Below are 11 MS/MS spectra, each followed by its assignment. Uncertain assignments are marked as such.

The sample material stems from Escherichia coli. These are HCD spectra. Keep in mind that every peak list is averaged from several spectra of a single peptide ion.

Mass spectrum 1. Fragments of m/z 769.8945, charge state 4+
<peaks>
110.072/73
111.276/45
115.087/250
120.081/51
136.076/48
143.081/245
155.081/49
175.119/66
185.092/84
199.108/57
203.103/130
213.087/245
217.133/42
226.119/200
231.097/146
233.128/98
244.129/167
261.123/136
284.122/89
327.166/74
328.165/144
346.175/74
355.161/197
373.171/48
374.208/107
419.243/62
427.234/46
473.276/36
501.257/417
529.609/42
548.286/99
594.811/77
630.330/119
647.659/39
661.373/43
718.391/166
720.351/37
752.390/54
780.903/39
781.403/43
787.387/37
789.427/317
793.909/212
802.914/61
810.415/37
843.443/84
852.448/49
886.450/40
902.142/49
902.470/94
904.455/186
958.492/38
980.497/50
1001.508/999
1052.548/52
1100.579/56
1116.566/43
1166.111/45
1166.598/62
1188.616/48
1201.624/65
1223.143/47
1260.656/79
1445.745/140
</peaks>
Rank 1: AATEPYLVEAHIGAHAPFTVPDAGLEMLR (firm)
Labelled peaks:
  1001.508 y9
  501.257 y9^2+
  789.427 y7
  115.087 a2
  143.081 b2
  213.087 int PD
  226.119 b3-H2O
  355.161 b4-H2O
  904.455 y8
  244.129 b3
  718.391 y6
  231.097 int TE
  328.165 int PFT-H2O
  1445.745 y13
  261.123 int PY
  203.103 int TE-CO
  374.208 int PYL
  548.286 y4
  233.128 int PY-CO
  902.470 y25^3+ isotope
  284.122 int PDA
  185.092 int PD-CO
  346.175 int PFT
  110.072 imm H
  175.119 y1
  1201.624 y11
  419.243 y3
  1100.579 y10
  120.081 imm F
  902.142 y25^3+
  136.076 imm Y
  373.171 b4
  1116.566 y21^2+
  661.373 y5
  886.450 y8-H2O
  473.276 int PYLV

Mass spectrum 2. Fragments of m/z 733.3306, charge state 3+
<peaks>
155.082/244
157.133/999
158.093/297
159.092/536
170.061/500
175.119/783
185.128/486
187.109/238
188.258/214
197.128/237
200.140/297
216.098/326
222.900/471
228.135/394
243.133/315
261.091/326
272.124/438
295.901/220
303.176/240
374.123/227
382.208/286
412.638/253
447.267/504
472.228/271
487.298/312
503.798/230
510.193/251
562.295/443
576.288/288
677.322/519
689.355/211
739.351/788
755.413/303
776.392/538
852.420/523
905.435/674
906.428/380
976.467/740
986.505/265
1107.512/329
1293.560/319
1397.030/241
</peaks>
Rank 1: ALN(+0.98)TLEMMADMAEVDDSGKR (firm)
Labelled peaks:
  157.133 a2
  175.119 y1
  776.392 y7
  677.322 y6
  447.267 y4
  185.128 b2
  562.295 y5
  1107.512 y10
  261.091 int EM
  1293.560 b12
  243.133 int LE
  158.093 y1-NH3

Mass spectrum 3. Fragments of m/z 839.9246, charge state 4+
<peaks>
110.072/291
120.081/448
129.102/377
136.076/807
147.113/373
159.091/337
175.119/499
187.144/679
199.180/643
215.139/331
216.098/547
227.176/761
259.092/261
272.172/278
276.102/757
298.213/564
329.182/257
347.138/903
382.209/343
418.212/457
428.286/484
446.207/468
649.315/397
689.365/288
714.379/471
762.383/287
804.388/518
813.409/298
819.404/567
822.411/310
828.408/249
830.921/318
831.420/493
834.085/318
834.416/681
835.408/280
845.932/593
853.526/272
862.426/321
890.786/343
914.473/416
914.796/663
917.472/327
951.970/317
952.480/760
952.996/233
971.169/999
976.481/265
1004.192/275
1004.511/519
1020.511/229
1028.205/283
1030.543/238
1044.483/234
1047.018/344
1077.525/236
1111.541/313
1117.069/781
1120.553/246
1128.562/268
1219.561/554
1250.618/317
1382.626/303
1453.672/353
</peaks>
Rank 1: AGM(+15.99)AVGLAGLFIEAHPDPEHAKC(+57.02)DGPSALPLAK (good)
Labelled peaks:
  971.169 y28^3+
  347.138 b4
  276.102 b3
  834.416 y23^3+ isotope
  914.796 y26^3+ isotope
  845.932 y16^2+
  1004.511 b11
  428.286 y4
  446.207 b5
  418.212 a5
  120.081 imm F
  914.473 y26^3+
  129.102 y1-H2O
  147.113 y1
  1047.018 y20-H2O^2+
  382.209 b5-CH4SO
  890.786 y25^3+
  834.085 y23^3+
  1250.618 y23^2+
  951.970 y18^2+
  1111.541 y11-NH3
  110.072 imm H
  835.408 b24^3+
  1004.192 y29^3+
  853.526 y9
  1128.562 y11
  1120.553 y21^2+
  1020.511 y19^2+

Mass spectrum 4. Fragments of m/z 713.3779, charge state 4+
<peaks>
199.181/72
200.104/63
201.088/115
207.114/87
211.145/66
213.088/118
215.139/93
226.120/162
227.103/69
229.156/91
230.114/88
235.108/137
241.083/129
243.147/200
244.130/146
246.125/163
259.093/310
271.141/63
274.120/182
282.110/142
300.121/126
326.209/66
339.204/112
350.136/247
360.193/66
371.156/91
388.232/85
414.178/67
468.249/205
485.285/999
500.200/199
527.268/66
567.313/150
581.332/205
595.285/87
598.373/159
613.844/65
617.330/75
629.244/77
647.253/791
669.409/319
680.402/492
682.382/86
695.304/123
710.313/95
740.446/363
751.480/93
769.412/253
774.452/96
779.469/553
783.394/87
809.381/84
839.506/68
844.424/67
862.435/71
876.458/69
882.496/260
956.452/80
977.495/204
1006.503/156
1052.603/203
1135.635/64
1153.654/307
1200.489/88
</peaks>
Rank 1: AAQQVAALHGGKFPETFEEVAALPGVGR (good)
Labelled peaks:
  485.285 y5
  740.446 y8
  669.409 y7
  243.147 y5^2+
  598.373 y6
  1006.503 b19^2+
  339.204 int ALPG
  388.232 y4
  839.506 y9
  271.141 b3

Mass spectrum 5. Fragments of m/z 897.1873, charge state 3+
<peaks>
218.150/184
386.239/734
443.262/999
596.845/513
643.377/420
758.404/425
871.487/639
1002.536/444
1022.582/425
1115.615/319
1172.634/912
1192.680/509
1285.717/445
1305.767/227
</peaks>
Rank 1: AGLHIGIGFVGIGLVIGLMLDSIGPAAK (good)
Labelled peaks:
  443.262 y5
  1172.634 y12
  386.239 y4
  871.487 y9
  596.845 b13^2+
  1192.680 b13
  1285.717 y13
  1002.536 y10
  1022.582 b11
  758.404 y8
  643.377 y7
  1115.615 y11
  1305.767 b14
  218.150 y2

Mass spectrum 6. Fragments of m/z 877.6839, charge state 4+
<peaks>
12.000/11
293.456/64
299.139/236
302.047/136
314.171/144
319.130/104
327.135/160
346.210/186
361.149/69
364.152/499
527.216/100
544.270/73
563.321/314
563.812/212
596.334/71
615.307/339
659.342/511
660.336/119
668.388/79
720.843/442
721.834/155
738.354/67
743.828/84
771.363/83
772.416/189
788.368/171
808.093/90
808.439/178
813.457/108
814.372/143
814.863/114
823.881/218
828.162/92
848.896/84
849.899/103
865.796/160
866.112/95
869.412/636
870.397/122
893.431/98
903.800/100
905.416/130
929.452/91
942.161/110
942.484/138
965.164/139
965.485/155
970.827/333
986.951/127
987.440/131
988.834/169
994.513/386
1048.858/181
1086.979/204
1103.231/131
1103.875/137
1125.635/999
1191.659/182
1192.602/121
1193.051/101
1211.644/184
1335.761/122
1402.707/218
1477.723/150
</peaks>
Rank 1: AEYYASNDTAPEHRNEPVQPIPQKLPTDAQK (good)
Labelled peaks:
  1125.635 y10
  659.342 y6
  364.152 b3
  994.513 y27^3+
  970.827 y26^3+
  563.321 y10^2+
  299.139 int YY-CO
  1086.979 b19^2+
  772.416 y7
  346.210 y3
  1211.644 y21^2+
  1048.858 y28^3+
  808.439 y21^3+ isotope
  327.135 int YY
  1103.231 y29^3+
  1335.761 y12
  660.336 y6 isotope
  903.800 y24^3+
  527.216 b4
  808.093 y21^3+
  668.388 y12^2+
  544.270 y5-H2O

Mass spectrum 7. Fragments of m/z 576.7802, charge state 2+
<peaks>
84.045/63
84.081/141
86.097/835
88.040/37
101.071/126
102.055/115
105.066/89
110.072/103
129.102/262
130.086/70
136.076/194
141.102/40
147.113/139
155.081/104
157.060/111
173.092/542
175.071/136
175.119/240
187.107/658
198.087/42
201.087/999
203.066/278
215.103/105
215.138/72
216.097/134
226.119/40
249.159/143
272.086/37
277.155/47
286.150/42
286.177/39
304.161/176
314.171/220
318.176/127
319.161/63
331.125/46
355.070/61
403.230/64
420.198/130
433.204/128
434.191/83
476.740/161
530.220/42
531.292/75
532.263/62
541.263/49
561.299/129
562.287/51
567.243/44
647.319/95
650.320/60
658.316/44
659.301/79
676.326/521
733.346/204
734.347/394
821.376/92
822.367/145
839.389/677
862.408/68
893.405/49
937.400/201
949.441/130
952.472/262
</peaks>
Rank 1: AEIYN(+0.98)KDGNK (tentative); AEIYNKDGN(+0.98)K (tentative)
Too few site-determining ions to place the modification firmly.
Labelled peaks, assuming the first:
  201.087 b2
  86.097 imm L/I
  839.389 y7
  173.092 a2
  676.326 y6
  129.102 y1-H2O
  952.472 y8
  314.171 b3
  136.076 imm Y
  476.740 y8^2+
  822.367 y7-NH3
  249.159 int IY-CO
  84.081 imm K-NH3
  147.113 y1
  420.198 y7^2+
  561.299 y5
  433.204 y4
  318.176 y3
  102.055 imm E
  821.376 y7-H2O
  659.301 y6-NH3
  130.086 y1-NH3
  84.045 imm E-H2O
  541.263 y9^2+
  277.155 int IY
  658.316 y6-H2O
  286.177 a3
  88.040 imm D

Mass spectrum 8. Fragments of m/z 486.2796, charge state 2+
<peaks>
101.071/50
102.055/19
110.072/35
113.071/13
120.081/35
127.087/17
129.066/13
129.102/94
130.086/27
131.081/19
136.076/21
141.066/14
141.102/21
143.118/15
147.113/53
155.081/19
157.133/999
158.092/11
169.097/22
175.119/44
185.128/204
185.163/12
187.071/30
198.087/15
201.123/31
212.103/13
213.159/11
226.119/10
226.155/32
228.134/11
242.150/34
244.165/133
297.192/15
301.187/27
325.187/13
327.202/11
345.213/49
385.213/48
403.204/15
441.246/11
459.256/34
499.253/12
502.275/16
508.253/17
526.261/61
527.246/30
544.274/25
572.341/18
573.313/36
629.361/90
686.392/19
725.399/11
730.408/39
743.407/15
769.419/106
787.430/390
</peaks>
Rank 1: AIGTGLNTPK (firm)
Labelled peaks:
  157.133 a2
  787.430 y8
  185.128 b2
  244.165 y2
  769.419 y8-H2O
  129.102 y1-H2O
  629.361 y6
  147.113 y1
  345.213 y3
  385.213 y8-H2O^2+
  730.408 y7
  242.150 b3
  459.256 y4
  226.155 y2-H2O
  130.086 y1-NH3
  572.341 y5
  325.187 b4-H2O
  228.134 int LN
  327.202 y3-H2O
  441.246 y4-H2O

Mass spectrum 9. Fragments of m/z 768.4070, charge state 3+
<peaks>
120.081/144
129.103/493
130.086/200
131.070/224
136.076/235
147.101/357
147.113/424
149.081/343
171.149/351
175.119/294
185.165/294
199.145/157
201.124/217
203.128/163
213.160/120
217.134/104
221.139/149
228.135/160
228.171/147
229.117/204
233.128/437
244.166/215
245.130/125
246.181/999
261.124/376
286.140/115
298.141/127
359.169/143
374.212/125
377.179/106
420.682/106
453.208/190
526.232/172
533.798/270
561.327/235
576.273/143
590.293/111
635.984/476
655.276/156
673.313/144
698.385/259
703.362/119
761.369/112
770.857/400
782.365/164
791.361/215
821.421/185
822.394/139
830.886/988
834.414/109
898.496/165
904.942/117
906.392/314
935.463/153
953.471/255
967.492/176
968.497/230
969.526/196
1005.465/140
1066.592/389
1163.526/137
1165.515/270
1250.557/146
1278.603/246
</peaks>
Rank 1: AKVVPPEAMENAPASLHSLDVK (good)
Labelled peaks:
  246.181 y2
  129.103 y1-H2O
  147.113 y1
  1066.592 y10
  533.798 y10^2+
  698.385 y6
  953.471 y18^2+
  561.327 y5
  130.086 y1-NH3
  969.526 y9
  453.208 int HSLD
  526.232 int PPEAM
  898.496 y8
  655.276 int PPEAME
  228.171 y2-H2O
  298.141 int PEA
  703.362 b14^2+
  904.942 y17^2+

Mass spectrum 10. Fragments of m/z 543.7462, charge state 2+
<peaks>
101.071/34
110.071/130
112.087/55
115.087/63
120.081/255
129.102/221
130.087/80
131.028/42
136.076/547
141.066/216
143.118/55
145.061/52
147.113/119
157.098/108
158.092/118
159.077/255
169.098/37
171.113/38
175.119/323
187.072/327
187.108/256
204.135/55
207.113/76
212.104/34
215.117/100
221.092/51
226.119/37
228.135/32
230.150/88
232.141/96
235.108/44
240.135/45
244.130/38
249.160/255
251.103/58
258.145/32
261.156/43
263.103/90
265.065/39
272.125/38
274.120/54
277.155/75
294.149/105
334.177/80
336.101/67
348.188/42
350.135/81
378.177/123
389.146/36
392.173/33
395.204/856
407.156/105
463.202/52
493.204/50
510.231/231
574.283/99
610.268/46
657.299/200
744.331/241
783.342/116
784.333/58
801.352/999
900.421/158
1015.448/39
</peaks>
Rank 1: ADVGSFDYGR (firm)
Labelled peaks:
  801.352 y7
  395.204 y3
  136.076 imm Y
  187.072 b2
  175.119 y1
  120.081 imm F
  159.077 a2
  744.331 y6
  510.231 y4
  129.102 int VG-CO
  657.299 y5
  900.421 y8
  378.177 y3-NH3
  158.092 y1-NH3
  783.342 y7-H2O
  157.098 int VG
  407.156 int GSFD
  215.117 y2-NH3
  232.141 y2
  263.103 int FD
  350.135 int SFD
  207.113 int SF-CO
  784.333 y7-NH3
  112.087 imm R-NH3
  145.061 int GS
  221.092 int YG
  493.204 y4-NH3
  235.108 int SF
  1015.448 y9
  244.130 int VGS
  272.125 int DVG
  226.119 int VGS-H2O
  392.173 y7-H2O^2+
  258.145 a3

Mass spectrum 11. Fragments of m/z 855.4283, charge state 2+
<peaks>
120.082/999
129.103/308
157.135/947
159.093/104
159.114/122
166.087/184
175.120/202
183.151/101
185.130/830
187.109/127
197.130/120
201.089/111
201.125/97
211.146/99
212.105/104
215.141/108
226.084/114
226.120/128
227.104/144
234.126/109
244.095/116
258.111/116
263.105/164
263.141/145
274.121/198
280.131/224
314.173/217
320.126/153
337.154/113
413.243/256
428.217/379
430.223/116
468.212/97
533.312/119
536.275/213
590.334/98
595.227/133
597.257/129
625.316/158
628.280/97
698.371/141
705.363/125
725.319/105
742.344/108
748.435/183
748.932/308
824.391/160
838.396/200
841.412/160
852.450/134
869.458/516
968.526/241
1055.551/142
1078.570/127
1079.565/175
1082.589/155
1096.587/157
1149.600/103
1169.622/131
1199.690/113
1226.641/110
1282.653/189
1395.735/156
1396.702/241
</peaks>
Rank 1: ALENGEQVKLSGFGNF (firm)
Labelled peaks:
  120.082 imm F
  157.135 a2
  185.130 b2
  869.458 y8
  428.217 b4
  1396.702 y13
  968.526 y9
  280.131 y2
  314.173 b3
  1282.653 y12
  166.087 y1
  1079.565 y10-NH3
  263.105 y2-NH3
  824.391 b8-NH3
  841.412 b8
  1096.587 y10
  1082.589 b10
  320.126 y3-NH3
  1169.622 b11
  597.257 b6-NH3
  1078.570 y10-H2O
  244.095 int EN
  258.111 int EQ
  226.084 int EN-H2O
  337.154 y3
  1226.641 b12
  742.344 b7
  725.319 b7-NH3
  468.212 b5-NH3
  628.280 y6
  201.125 int LS